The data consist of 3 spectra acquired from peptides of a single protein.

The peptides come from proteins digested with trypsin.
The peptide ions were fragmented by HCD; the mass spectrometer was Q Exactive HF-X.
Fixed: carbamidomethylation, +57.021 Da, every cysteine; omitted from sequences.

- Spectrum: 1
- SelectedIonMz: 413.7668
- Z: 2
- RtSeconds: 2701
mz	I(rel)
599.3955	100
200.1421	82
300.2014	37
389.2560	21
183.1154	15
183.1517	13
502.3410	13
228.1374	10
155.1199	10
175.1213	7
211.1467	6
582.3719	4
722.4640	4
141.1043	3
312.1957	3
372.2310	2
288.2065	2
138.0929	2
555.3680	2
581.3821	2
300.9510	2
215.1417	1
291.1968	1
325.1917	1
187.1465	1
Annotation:
175.1213: y1
183.1517: int LP-CO
187.1465: int IT-CO
200.1421: a2
211.1467: int LP
215.1417: int IT
228.1374: b2
288.2065: y2
291.1968: y5-H2O++
300.2014: y5++
312.1957: int PIT
325.1917: b3
372.2310: y3-NH3
389.2560: y3
502.3410: y4
581.3821: y5-H2O
582.3719: y5-NH3
599.3955: y5
Sequences that fit:
#1 NLPITIR - 98%

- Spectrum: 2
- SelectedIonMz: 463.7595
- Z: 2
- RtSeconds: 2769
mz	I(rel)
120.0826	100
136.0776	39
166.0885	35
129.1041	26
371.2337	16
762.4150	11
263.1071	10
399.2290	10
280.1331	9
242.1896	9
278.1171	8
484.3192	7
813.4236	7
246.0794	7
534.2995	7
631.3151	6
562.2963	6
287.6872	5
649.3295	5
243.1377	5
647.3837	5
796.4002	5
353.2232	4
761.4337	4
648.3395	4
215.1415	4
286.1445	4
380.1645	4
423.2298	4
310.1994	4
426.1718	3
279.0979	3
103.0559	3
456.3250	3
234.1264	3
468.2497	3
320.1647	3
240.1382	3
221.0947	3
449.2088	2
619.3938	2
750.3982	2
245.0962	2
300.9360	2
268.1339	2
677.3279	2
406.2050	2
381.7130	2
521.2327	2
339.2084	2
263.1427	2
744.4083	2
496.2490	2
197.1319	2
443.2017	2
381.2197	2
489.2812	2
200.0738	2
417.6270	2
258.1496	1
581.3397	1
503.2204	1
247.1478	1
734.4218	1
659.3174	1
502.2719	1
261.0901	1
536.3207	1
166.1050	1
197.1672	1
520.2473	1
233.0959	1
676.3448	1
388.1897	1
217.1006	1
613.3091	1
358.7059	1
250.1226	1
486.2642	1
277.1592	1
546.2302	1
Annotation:
120.0826: Imm-F
136.0776: Imm-Y
166.0885: y1
215.1415: int EI-CO
240.1382: int KE-H2O
242.1896: b2
243.1377: int EI
250.1226: int YN-CO
258.1496: int KE
263.1071: y2-NH3
277.1592: int IY
278.1171: int YN
280.1331: y2
353.2232: b3-H2O
371.2337: b3
381.2197: b6++
388.1897: int EIY-H2O
406.2050: int EIY
426.1718: y3-NH3
443.2017: y3
456.3250: a4
484.3192: b4
520.2473: int EIYN
534.2995: int KEIY
619.3938: a5
647.3837: b5
744.4083: b6-NH3
761.4337: b6
796.4002: y6-NH3
813.4236: y6
Sequences that fit:
#1 IKEIYNF - 99%

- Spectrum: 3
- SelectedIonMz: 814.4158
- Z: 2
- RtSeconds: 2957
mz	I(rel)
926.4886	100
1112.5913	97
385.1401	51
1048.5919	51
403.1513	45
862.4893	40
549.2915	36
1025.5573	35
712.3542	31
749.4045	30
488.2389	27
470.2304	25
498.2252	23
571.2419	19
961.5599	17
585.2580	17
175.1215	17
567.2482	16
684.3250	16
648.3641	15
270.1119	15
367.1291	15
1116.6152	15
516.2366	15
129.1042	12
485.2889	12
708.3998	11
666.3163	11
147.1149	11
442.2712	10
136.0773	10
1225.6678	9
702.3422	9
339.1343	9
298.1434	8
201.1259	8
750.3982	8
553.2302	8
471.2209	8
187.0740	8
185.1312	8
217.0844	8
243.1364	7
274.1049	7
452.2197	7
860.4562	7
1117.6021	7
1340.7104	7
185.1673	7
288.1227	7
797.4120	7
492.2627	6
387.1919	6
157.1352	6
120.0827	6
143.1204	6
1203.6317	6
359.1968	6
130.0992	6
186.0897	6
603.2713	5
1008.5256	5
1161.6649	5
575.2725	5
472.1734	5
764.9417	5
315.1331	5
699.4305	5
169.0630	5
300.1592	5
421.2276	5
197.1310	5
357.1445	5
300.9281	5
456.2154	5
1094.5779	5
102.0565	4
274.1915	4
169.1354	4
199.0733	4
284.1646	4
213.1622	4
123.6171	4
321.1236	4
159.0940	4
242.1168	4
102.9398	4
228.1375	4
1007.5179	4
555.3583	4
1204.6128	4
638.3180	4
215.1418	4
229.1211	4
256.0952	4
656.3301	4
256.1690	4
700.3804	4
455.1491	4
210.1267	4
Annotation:
102.0565: a1
136.0773: Imm-Y
169.0630: b2-H2O
175.1215: y1
185.1673: int VI-CO
187.0740: b2
197.1310: int IT-H2O
199.0733: int TD-H2O
201.1259: int IS
213.1622: int VI
215.1418: int IT
217.0844: int TD
229.1211: int DI
256.0952: int GTD-H2O
270.1119: b3-H2O
274.1049: int GTD
274.1915: y2
288.1227: b3
385.1401: b4-H2O
387.1919: int GTDI
403.1513: b4
421.2276: y3
485.2889: y5-CH4SO
488.2389: a5
492.2627: y4
498.2252: b5-H2O
516.2366: b5
549.2915: y5
575.2725: a6
585.2580: b6-H2O
603.2713: b6
684.3250: b7-H2O
702.3422: b7
712.3542: y6
749.4045: y7-CH4SO
797.4120: b8-H2O
862.4893: y8-CH4SO
926.4886: y8
961.5599: y9-CH4SO
1008.5256: y9-NH3
1025.5573: y9
1048.5919: y10-CH4SO
1094.5779: y10-H2O
1112.5913: y10
1225.6678: y11
1340.7104: y12
Sequences that fit:
#1 EGTDISVITYGAM[Oxidation]VR - 99%

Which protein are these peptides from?
Alpha-ketoacid dehydrogenase subunit beta (RAK27_16745, A0AAW9KDU2, Carnobacterium maltaromaticum).

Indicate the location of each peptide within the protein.
NLPITIR (110-116), EGTDISVITYGAMVR (201-215), IKEIYNF (319-325).

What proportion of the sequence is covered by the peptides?
Coverage: 29 of 325 residues, 9%.